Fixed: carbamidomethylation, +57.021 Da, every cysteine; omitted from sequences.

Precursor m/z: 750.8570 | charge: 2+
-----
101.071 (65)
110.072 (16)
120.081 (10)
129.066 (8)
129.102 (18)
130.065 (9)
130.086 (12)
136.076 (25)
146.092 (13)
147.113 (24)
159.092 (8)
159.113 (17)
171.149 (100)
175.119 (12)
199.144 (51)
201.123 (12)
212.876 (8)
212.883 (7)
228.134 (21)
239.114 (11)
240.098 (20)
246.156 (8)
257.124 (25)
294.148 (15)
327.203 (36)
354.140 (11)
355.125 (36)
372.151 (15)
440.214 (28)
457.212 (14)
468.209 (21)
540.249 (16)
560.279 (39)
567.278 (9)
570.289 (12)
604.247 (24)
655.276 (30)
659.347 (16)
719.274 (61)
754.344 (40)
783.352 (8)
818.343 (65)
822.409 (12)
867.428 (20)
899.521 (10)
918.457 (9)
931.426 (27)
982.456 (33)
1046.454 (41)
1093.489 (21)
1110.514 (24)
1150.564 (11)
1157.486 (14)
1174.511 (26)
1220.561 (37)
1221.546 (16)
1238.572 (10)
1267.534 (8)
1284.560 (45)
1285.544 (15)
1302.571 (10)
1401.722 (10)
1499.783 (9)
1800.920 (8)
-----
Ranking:
  VVQQDIVDM(+15.99)YM(+15.99)K | very high
Modified residues: oxidation on M9 and oxidation on M11
Elemental formula: C64H105N15O22S2
Calculated monoisotopic mass: 1499.7000 Da
Cleavages seen: 10 of 11
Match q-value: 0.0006
Stretches of unproven order: none
Explained peaks:
y1: 147.113
y2: 294.148
y3: 457.212
y4: 604.247
y5: 719.274
y6: 818.343
y7: 931.426
y8: 1046.454
y9: 1174.511
y10: 1302.571
b2: 199.144
b3: 327.203
b5: 570.289
y1-H2O: 129.102
y1-NH3: 130.086
y4-CH4SO: 540.249
y5-CH4SO: 655.276
y6-CH4SO: 754.344
y7-CH4SO: 867.428
y8-CH4SO: 982.456
y9-CH4SO: 1110.514
y9-NH3: 1157.486
y10-CH4SO: 1238.572
y10-H2O: 1284.560
y10-NH3: 1285.544
a2: 171.149
int. VQ: 228.134
int. QQ: 257.124
int. QQD: 372.151
immonium Q: 101.071
immonium Y: 136.076

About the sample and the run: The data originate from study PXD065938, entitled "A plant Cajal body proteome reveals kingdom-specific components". Organism of origin: Nicotiana benthamiana. Conditions of this sample: material: leaf; extract: streptavidin-enriched biotinylated proteins; treatment: biotin labelling; method: Q Exactive HF, top7; pooled peak list. Digestion protease: trypsin. Peaks come from MaxQuant's processed lists, in which most multiply charged fragments are given as 1+.